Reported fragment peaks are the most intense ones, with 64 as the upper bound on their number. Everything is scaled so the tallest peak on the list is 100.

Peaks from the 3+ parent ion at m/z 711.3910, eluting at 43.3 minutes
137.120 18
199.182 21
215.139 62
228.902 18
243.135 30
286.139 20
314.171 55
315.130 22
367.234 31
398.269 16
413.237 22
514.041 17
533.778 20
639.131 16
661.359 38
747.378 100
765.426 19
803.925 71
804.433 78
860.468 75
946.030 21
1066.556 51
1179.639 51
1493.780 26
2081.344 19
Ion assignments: 215.14 a2; 243.14 b2; 286.14 internal LGD; 314.17 b3; 315.13 internal GDAA; 413.24 b4; 533.78 y9++; 661.36 y12++; 747.38 y14++; 765.43 y6; 803.93 y15++; 804.43 y15++ iso1; 860.47 y16++; 1066.56 y9; 1179.64 y10; 1493.78 y14
Potential peptides:
1. ELAVILGDAALSDVDKIYAR | high
PTMs: none | Molecular formula: C95H158N24O31 | Calculated mass: 2131.1525 Da | Error: -0.6 ppm | Share of listed intensity explained: 81% | Bond coverage: 9 of 19 | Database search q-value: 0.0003 | Protein match: V-type ATP synthase beta chain (atpB, A0A4P9C4Y7) | Position in protein: 384-403 | Taxon: Eubacterium maltosivorans | Measured neutral mass: 2131.151 Da | Residues whose order the peaks leave open: E1-L2, G7-D8, S12-V14, D15-R20

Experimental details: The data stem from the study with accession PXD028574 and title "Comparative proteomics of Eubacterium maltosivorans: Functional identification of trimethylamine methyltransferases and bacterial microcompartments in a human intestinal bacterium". The sample under study is from Eubacterium maltosivorans. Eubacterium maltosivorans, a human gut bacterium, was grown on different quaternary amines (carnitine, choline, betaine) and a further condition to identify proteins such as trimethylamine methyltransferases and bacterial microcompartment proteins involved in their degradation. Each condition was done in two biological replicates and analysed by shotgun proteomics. Recorded for this sample: material: cells; medium: basal medium with 2.5 g/L peptone and 2.5 g/L yeast extract; treatment: carnitine; dose: 20 mM; time: late exponential phase. The proteins had been digested by trypsin. Fragmentation was carried out by HCD, with Orbitrap Exploris 480 as the instrument.